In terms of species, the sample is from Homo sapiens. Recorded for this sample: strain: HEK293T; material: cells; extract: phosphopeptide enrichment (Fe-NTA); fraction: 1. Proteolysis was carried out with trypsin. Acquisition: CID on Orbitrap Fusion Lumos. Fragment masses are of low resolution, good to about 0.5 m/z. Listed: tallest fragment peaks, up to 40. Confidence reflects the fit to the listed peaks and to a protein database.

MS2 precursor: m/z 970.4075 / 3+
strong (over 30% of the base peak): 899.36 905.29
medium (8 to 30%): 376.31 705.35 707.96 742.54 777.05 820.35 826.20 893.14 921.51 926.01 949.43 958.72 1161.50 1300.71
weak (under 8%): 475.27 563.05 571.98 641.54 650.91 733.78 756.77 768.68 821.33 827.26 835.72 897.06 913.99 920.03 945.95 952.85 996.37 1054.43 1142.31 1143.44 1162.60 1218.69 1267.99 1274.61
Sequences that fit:
* [+229.1629]-DQHTDSTQSANS[+79.9663]S[+79.9663]PDEDTEVK[+229.1629] (85%)
* [+229.1629]-DQHTDSTQS[+79.9663]ANSS[+79.9663]PDEDTEVK[+229.1629] (5%)
The doubt is over which residue is modified.
Molecular formula: C105[13C]8H181N29[15N]2O54P2
Calculated mass: 2908.2054 Da
Explained intensity: 42%
Bond coverage: 9 of 20
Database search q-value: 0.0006
Source protein: Histone-lysine N-methyltransferase 2A (KMT2A, Q03164)
Organism: Homo sapiens
Peaks accounted for, taking the likeliest candidate: 376.31 [y1], 475.27 [y2], 650.91 [b10²⁺], 705.35 [y4], 707.96 [b11²⁺], 742.54 [b12-H3PO4²⁺], 820.35 [y5], 821.33 [y5 13C], 826.20 [b5 or b13-H3PO4²⁺], 899.36 [y14-H3PO4²⁺], 949.43 [y6], 1142.31 [b8], 1161.50 [y8], 1162.60 [y8 13C], 1218.69 [b20-H3PO4²⁺], 1300.71 [b10]